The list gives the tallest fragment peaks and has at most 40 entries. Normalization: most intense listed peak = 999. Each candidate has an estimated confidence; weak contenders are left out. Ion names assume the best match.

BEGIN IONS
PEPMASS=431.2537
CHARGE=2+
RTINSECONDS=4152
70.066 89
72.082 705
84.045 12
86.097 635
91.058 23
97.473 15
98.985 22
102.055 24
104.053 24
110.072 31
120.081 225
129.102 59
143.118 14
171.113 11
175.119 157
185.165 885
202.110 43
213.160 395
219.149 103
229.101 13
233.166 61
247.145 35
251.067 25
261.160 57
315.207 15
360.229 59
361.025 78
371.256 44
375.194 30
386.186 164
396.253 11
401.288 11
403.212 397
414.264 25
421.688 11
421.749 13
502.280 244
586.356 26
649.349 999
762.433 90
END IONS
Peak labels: y1 at 175.119, y3 at 403.212, y4 at 502.280, y5 at 649.349, y6 at 762.433, b2 at 213.160, b3 at 360.229, y3-17 at 386.186, a2 at 185.165, internal FV-28 at 219.149, internal PM at 229.101, internal LF-28 at 233.166, internal FV at 247.145, internal LF at 261.160, Imm-P at 70.066, Imm-V at 72.082, Imm-L/I at 86.097, Imm-M at 104.053, Imm-F at 120.081
Rank 1: VLFVPMR (prob. 99%)
Mods: none; Chemical formula: C41H68N10O8S; Theoretical neutral mass: 860.4942 Da; Precursor error: -1.6 ppm; Cleavages seen: 5 of 6; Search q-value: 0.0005; Protein match: ABC transporter ATP-binding protein/permease (EHO51_00015, A0A3G8M9E7); Residues whose order the peaks leave open: P5-M6

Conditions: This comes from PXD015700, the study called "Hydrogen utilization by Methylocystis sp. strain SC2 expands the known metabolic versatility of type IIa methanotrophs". Sample organism: Methylocystis hydrogenophila. Conditions of this sample: strain: SC2; material: cells. Proteins were proteolysed with trypsin. Tandem mass spectra were obtained on Q Exactive.